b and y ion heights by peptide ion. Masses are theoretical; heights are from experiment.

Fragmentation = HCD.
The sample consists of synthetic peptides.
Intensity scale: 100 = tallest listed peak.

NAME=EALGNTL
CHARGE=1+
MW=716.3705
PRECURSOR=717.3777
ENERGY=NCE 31
mass/charge  Intensity    Ion
132.102      9.6          y(1)
201.087      100.0        b(2)
233.150      52.1         y(2)
314.171      24.7         b(3)
347.193      20.5         y(3)
371.193      13.7         b(4)
404.214      9.6          y(4)
485.235      20.5         b(5)
517.298      23.3         y(5)
586.283      20.5         b(6)

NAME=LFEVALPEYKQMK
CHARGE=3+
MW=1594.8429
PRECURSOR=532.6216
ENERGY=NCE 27
mass/charge  Intensity    Ion
136.075      4.0          imm. Y
147.113      8.0          y(1)
261.160      43.0         b(2)
278.153      4.0          y(2)
349.189      5.0          y(5)++
390.202      13.0         b(3)
406.212      2.0          y(3)
462.236      60.0         y(7)++
489.271      2.0          b(4)
518.778      22.0         y(8)++
534.307      3.0          y(4)
554.297      27.0         y(9)++
560.308      6.0          b(5)
603.831      38.0         y(10)++
659.856      18.0         b(11)++
668.352      89.0         y(11)++
697.370      5.0          y(5)
741.887      43.0         y(12)++
826.413      4.0          y(6)
923.466      100.0        y(7)
1036.550     8.0          y(8)
1107.587     13.0         y(9)

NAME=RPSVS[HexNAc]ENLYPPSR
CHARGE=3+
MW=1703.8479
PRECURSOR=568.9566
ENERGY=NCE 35
mass/charge  Intensity    Ion
175.119      11.0         y(1)
228.632      14.0         y(4)++
310.164      1.0          y(5)++
359.204      18.0         y(3)
456.257      100.0        y(4)
619.320      26.0         y(5)
722.359      1.0          b(11)++
732.404      2.0          y(6)
846.447      1.0          y(7)
859.416      7.0          b(6)
973.458      34.0         b(7)
975.489      2.0          y(8)
1086.543     19.0         b(8)
1249.606     2.0          b(9)
1346.659     1.0          b(10)

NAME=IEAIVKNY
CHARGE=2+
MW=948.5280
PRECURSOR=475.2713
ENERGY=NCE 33
mass/charge  Intensity    Ion
182.081      59.0         y(1)
243.134      100.0        b(2)
296.124      11.0         y(2)
314.171      45.0         b(3)
418.729      6.0          y(7)++
424.219      52.0         y(3)
523.287      33.0         y(4)
526.324      12.0         b(5)
636.372      6.0          y(5)
707.409      31.0         y(6)
836.451      28.0         y(7)

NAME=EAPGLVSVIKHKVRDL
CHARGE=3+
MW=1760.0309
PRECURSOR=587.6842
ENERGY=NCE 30
mass/charge  Intensity    Ion
201.087      16.7         b(2)
384.230      20.8         y(6)++
448.277      8.3          y(7)++
502.298      8.3          y(4)
504.819      8.3          y(8)++
554.353      8.3          y(9)++
597.870      62.5         y(10)++
630.393      12.5         y(5)
647.404      75.0         y(11)++
703.946      25.0         y(12)++
732.456      79.1         y(13)++
767.452      20.8         y(6)
780.983      100.0        y(14)++
895.547      8.3          y(7)

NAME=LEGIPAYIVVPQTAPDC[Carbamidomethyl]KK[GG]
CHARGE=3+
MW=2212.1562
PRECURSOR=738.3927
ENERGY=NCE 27
mass/charge  Intensity    Ion
243.134      31.0         b(2)
261.156      7.0          y(1)
300.155      55.0         b(3)
381.184      17.0         y(5)++
389.251      4.0          y(2)
413.239      17.0         b(4)
416.703      4.0          y(6)++
549.281      16.0         y(3)
579.782      43.0         y(9)++
629.316      7.0          y(10)++
664.308      4.0          y(4)
744.393      13.0         b(7)
761.361      81.0         y(5)
832.398      19.0         y(6)
857.477      12.0         b(8)
900.969      33.0         y(15)++
933.446      23.0         y(7)
956.545      14.0         b(9)
957.511      7.0          y(16)++
1055.614     13.0         b(10)
1061.504     4.0          y(8)
1158.557     100.0        y(9)
1257.626     14.0         y(10)
1356.694     8.0          y(11)

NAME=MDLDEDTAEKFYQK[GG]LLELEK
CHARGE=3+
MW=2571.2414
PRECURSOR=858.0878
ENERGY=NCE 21
mass/charge  Intensity    Ion
147.113      14.0         y(1)
247.075      89.0         b(2)
360.159      33.0         b(3)
389.239      17.0         y(3)
475.186      34.0         b(4)
518.282      21.0         y(4)
604.228      19.0         b(5)
631.366      19.0         y(5)
639.359      11.0         y(9)++
744.450      19.0         y(6)
776.940      15.0         y(11)++
841.462      12.0         y(12)++
876.980      21.0         y(13)++
914.907      14.0         b(14)++
927.504      34.0         y(14)++
985.017      65.0         y(15)++
986.588      18.0         y(7)
1049.539     54.0         y(16)++
1107.052     100.0        y(17)++
1163.594     91.0         y(18)++
1221.108     66.0         y(19)++

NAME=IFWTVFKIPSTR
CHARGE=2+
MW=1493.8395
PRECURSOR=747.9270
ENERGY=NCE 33
mass/charge  Intensity    Ion
175.119      15.0         y(1)
261.160      27.0         b(2)
276.167      5.0          y(2)
424.753      4.0          y(7)++
447.239      11.0         b(3)
460.251      55.0         y(4)
474.287      4.0          y(8)++
524.811      18.0         y(9)++
548.287      11.0         b(4)
573.336      31.0         y(5)
617.851      35.0         y(10)++
691.385      20.0         y(11)++
701.430      40.0         y(6)
848.499      100.0        y(7)
947.567      40.0         y(8)
1035.603     6.0          b(8)
1048.615     54.0         y(9)
1234.694     29.0         y(10)